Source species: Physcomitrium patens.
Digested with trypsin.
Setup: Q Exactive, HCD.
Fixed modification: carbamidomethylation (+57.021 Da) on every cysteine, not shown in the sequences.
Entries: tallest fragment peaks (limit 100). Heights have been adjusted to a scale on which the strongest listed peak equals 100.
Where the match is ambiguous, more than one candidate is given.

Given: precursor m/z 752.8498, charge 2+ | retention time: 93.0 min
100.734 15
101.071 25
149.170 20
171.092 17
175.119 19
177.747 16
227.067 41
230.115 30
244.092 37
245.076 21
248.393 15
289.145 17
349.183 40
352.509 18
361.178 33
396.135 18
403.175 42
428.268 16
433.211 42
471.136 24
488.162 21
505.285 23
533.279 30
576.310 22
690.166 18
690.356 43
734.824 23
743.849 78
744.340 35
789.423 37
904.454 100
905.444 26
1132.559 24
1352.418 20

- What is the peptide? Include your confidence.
    QDEDIDVNNISSR - almost certain

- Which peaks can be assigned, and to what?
  904.45 is y8 | 743.85 is precursor-18(2+) | 690.36 is y6 | 227.07 is b2-17 | 349.18 is y3 | 789.42 is y7 | 244.09 is b2 | 744.34 is precursor-17(2+) | 101.07 is a1 | 1132.56 is y10 | 471.14 is b4-17 | 576.31 is y5 | 488.16 is b4 | 245.08 is internal DE | 175.12 is y1

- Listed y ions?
  y1, y3, y5, y6, y7, y8 and y10.

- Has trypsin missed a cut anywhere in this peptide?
  No site was missed.

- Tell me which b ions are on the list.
  b2 and b4.

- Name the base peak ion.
  m/z 904.454 is y8: the last 8 residues (DVNNISSR), charge 1+.